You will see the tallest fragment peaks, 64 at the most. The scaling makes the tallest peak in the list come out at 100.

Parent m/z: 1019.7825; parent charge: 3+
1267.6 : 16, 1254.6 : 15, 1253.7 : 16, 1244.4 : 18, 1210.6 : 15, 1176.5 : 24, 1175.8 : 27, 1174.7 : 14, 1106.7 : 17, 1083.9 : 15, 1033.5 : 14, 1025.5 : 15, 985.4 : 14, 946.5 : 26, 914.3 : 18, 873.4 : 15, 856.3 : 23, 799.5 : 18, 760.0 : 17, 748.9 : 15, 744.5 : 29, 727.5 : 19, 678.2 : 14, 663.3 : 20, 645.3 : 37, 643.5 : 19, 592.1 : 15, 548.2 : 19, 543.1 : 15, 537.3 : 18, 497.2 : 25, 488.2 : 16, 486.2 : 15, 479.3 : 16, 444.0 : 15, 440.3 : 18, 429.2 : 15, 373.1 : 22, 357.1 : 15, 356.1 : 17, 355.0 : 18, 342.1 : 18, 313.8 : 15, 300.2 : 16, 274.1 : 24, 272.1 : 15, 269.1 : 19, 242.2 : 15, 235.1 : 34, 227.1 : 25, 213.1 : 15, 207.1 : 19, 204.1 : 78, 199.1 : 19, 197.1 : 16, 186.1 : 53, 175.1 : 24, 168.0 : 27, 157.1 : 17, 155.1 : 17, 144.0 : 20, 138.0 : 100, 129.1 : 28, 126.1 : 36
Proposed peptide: no reliable match
Precursor neutral mass: 3056.326 Da

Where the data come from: The biological material was derived from Mus musculus. The instrument was Orbitrap Fusion Lumos. Low-resolution MS/MS; allow 0.5 m/z on fragment masses.